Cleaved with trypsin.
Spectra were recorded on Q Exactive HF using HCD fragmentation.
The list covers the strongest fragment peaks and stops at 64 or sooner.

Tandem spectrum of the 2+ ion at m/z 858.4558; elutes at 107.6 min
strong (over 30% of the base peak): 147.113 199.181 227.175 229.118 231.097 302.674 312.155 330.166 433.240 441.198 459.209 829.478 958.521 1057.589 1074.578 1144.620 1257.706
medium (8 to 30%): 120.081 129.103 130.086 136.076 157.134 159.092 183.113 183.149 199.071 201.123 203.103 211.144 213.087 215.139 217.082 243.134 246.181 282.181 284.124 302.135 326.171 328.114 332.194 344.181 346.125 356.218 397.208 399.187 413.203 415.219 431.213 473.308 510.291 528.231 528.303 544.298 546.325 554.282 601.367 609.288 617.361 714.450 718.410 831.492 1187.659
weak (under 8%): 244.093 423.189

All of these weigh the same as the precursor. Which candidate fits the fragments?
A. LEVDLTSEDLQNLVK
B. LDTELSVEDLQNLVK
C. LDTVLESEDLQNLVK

Option B, LDTELSVEDLQNLVK.

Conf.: confident
Annotation: 147.113: y1; 246.181: y2; 473.308: y4; 601.367: y5; 714.450: y6; 829.478: y7; 958.521: y8; 1057.589: y9; 1144.620: y10; 1257.706: y11; 229.118: b2; 330.166: b3; 459.209: b4; 129.103: y1-H2O; 130.086: y1-NH3; 312.155: b3-H2O; 441.198: b4-H2O; 554.282: b5-H2O; 201.123: a2; 431.213: a4; 199.071: internal DT-H2O; 203.103: internal TE-CO; 213.087: internal TE-H2O; 215.139: internal EL-CO; 217.082: internal DT; 231.097: internal TE; 243.134: internal EL; 326.171: internal TEL-H2O; 328.114: internal DTE-H2O; 344.181: internal TEL; 346.125: internal DTE